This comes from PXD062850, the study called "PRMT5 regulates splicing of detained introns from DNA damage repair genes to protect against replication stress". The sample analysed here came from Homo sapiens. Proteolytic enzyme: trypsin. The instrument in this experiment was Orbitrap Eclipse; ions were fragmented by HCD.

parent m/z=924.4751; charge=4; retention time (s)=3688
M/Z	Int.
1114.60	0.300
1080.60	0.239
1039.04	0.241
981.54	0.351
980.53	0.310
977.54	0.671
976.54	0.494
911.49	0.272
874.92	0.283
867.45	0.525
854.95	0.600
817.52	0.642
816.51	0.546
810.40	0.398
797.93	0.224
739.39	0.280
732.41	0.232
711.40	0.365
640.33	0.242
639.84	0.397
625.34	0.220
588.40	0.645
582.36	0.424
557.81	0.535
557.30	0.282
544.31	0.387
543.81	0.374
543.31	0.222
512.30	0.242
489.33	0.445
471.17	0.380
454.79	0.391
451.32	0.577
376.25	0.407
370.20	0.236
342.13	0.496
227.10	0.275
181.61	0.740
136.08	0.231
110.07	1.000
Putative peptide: [+304.2071]-NGK[+304.2071]PENNTMNIN[+0.9840]ASIYDEIQQEMK[+304.2071]
Estimated probability: 75%
Competing matches: [+304.2071]-NGK[+304.2071]PENNTMNINASIYDEIQQEMK[+304.2071] picked at isotope +1, 5%
Deamidation and a 13C precursor both add about 1 Da.
Observed mass: 3693.871 Da
Peak identities under the best match: 136.08 -> imm(Y) | 451.32 -> y1 | 454.79 -> b3++ | 582.36 -> y2 | 711.40 -> y3 | 732.41 -> b8++ | 797.93 -> b9++ | 854.95 -> b10++ | 911.49 -> b11++ | 1039.04 -> b14-H2O++ | 1080.60 -> y6